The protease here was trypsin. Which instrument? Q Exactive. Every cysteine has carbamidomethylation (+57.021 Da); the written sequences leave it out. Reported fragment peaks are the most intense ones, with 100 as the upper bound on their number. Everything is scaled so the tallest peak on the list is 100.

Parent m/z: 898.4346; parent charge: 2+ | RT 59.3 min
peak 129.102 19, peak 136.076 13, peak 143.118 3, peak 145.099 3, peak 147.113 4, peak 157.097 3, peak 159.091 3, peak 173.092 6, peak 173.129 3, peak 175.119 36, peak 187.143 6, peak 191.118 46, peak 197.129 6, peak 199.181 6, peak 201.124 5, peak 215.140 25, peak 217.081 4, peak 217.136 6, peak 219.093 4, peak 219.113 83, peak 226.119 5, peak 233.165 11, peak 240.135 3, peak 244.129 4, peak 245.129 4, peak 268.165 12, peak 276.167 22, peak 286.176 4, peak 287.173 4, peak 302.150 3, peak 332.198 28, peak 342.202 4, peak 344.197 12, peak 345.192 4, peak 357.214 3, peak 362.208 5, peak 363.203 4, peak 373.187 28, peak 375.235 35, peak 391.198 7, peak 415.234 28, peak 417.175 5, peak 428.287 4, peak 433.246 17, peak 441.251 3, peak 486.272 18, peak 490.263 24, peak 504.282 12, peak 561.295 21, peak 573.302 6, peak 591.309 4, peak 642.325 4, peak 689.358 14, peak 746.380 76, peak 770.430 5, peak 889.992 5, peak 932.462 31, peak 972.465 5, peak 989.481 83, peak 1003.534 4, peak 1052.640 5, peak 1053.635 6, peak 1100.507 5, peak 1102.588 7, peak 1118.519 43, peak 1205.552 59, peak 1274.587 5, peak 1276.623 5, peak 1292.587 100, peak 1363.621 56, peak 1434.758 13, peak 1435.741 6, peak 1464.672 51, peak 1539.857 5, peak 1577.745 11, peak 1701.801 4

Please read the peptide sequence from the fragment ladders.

Precursor record: m/z 898.4346 | charge 2+ | neutral mass 1794.855 Da.

With water plus a proton (19.018) as the starting point, the y ladder from the C-terminus reads:
y1 175.119: +156.101 = R
y2 276.167: +101.048 = T
y3 375.235: +99.068 = V
y4 490.263: +115.028 = D
y5 561.295: +71.032 = A
y6 689.358: +128.063 = Q
y7 746.380: +57.022 = G
y8 932.462: +186.082 = W
y9 989.481: +57.019 = G
y10 1118.519: +129.038 = E
y11 1205.552: +87.033 = S
y12 1292.587: +87.035 = S
y13 1363.621: +71.034 = A
y14 1464.672: +101.051 = T
y15 1577.745: +113.073 = L/I
Beyond the last y ion, up to the whole peptide (MH+): 218.12 = a gap that fits A + F (order open)

The b series goes from the N-terminus, and its starting value is a proton (1.007):
b2 219.113: +218.106 = a gap that fits A + F (order open)
b3 332.198: +113.085 = L/I
b4 433.246: +101.048 = T
b5 504.282: +71.036 = A
b6 591.309: +87.027 = S

Reading, N- to C-terminus: [gap 218.106]LTASSEGWGQADVTR (unresolved stretches are given as masses). Mass does not tell L from I, so L stands for either.

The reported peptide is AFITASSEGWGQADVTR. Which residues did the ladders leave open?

218.106 = AF (calculated 218.106)
Total: 1794.854 Da calculated, 1794.855 Da from the precursor.

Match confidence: 0.99
Explained peaks: 145.099 internal TA-CO; 159.091 imm. W; 173.092 internal TA; 173.129 internal VT-CO; 175.119 y1; 187.143 internal IT-CO; 191.118 a2; 197.129 internal IT-H2O; 201.124 internal VT; 215.140 internal IT; 217.081 internal SE; 219.113 b2; 268.165 internal ITA-H2O; 276.167 y2; 286.176 internal ITA; 332.198 b3; 344.197 internal FIT-H2O; 362.208 internal FIT; 375.235 y3; 415.234 b4-H2O; 433.246 b4; 486.272 b5-H2O; 490.263 y4; 504.282 b5; 561.295 y5; 573.302 b6-H2O; 591.309 b6; 689.358 y6; 746.380 y7; 932.462 y8; 989.481 y9; 1100.507 y10-H2O; 1118.519 y10; 1205.552 y11; 1274.587 y12-H2O; 1292.587 y12; 1363.621 y13; 1464.672 y14; 1577.745 y15